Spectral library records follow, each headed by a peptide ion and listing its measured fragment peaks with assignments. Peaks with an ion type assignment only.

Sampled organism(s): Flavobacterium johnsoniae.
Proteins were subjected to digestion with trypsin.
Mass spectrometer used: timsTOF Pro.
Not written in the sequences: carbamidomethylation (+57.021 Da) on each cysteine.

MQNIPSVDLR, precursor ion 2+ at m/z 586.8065
260.103 22 b2
288.200 12 y2
374.147 34 b3
459.239 11 a4
470.210 3 b4-NH3
487.236 9 b4
512.281 3 y9-H2O^2+
668.372 3 y6-H2O
686.379 100 y6
799.466 7 y7
913.505 27 y8
1041.561 5 y9
Reliability: 99%

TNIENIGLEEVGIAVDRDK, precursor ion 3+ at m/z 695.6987
329.180 18 b3
418.236 23 y3
458.227 13 b4
533.272 10 y4
572.271 11 b5
615.822 13 y11^2+
632.335 25 y5
668.326 11 b6-NH3
672.372 7 y12^2+
685.346 11 b6
690.029 35 parent-NH3^3+
703.373 67 y6
725.342 6 b7-NH3
748.408 6 y14-H2O^2+
838.426 8 b8-NH3
869.946 6 y16-H2O^2+
873.477 51 y8
972.556 7 y9
984.499 9 b9
1101.593 12 y10
1113.555 7 b10
1400.738 97 y13
1513.829 37 y14
1627.866 100 y15
1739.906 41 y16-NH3
1756.912 89 y16
1869.996 92 y17
1984.033 14 y18
Reliability: 99%

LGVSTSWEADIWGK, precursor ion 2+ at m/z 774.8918
339.200 28 b4-H2O
357.210 100 b4
458.256 38 b5
596.778 82 y10^2+
618.317 29 y5
689.354 37 y6
709.321 35 y13-H2O^2+
731.374 22 b7
765.885 28 parent-H2O^2+
766.363 53 parent-NH3^2+
818.408 62 y7
1279.599 25 y11
Reliability: 99%

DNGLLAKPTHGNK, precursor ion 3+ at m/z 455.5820
270.076 25 b3-NH3
284.199 26 internal GLL
287.103 54 b3
318.177 21 y3
327.174 32 y6^2+
391.217 20 y7^2+
483.282 28 y9^2+
496.238 19 b5-NH3
556.286 14 y5
635.325 60 y6-H2O
653.336 90 y6
764.414 10 y7-NH3
781.437 100 y7
852.458 36 y8
Reliability: 99%